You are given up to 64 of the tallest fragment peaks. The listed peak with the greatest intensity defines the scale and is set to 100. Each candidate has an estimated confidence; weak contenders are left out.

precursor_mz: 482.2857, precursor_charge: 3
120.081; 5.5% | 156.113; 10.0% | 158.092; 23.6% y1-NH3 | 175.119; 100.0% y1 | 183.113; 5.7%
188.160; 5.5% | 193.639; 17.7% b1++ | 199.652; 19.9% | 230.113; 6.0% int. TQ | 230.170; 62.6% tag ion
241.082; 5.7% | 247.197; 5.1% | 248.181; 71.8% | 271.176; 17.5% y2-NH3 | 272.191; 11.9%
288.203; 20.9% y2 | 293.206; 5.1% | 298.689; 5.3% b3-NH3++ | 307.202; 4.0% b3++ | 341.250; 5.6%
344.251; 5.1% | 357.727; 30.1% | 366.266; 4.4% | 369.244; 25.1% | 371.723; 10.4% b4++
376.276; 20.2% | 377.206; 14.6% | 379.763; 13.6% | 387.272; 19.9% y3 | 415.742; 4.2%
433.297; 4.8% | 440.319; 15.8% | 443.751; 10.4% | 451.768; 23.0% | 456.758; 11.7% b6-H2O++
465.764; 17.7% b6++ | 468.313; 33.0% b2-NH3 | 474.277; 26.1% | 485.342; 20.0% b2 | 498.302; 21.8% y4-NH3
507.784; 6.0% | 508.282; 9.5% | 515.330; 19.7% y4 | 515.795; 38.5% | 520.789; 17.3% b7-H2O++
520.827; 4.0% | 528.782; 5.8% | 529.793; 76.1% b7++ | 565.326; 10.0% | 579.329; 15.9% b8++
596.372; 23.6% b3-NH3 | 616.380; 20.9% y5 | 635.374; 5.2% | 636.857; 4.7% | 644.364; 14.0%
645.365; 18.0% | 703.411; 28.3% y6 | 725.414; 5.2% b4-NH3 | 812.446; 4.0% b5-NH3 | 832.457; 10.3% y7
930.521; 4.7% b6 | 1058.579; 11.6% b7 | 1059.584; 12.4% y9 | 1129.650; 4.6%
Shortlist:
1) [+229.1629]-RVQESTQVLR (99%)
Mass error: -0.5 ppm
Explained intensity: 58%
Bond coverage: 9 of 9

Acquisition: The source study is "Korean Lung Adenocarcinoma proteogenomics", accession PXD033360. Species sampled: Homo sapiens. Experimental condition: material: lung tissue; clinical group: never-smoker lung adenocarcinoma without EGFR or ALK alteration; extract: tryptic peptides, high-pH reversed-phase fraction, global proteome; fraction: 6. Digestion enzyme: trypsin. MS/MS on Q Exactive, fragmentation by HCD.